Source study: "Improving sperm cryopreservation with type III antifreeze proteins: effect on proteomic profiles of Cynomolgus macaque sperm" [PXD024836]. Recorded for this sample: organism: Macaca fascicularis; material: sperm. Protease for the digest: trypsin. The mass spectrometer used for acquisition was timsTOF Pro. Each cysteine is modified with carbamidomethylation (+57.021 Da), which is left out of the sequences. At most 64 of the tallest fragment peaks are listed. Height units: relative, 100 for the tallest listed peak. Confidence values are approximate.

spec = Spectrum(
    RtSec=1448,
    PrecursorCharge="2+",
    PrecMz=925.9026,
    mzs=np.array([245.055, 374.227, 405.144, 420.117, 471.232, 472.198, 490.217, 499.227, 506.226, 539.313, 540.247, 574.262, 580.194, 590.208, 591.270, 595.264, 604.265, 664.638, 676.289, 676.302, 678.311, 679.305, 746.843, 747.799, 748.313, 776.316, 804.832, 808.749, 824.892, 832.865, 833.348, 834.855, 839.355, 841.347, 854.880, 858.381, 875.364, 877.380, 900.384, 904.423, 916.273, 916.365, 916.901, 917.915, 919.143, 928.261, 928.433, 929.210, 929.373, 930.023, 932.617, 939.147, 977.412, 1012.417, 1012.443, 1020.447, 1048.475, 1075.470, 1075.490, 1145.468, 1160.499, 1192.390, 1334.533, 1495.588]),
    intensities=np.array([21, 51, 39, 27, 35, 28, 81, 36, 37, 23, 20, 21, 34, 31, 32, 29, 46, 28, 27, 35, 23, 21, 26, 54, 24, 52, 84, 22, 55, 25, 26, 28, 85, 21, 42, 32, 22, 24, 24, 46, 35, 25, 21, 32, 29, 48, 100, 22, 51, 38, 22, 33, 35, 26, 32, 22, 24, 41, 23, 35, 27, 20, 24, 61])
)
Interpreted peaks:
* 490.217 = y(4)
* 676.302 = y(5) +W
* 839.355 = y(6) +Y
* 1075.490 = y(8) +VH
* 747.799 = y(12)^2+
* 832.865 = y(14)^2+ +GI
* 574.262 = b(6)
* 776.316 = b(8) +SD
* 1012.443 = b(10) +VH
* 499.227 = b(5)-H2O
* 916.901 = p-H2O^2+
* 420.117 = CGSD internal
Potential peptides:
1) SVGICGSDVHYWEEGR: 0.75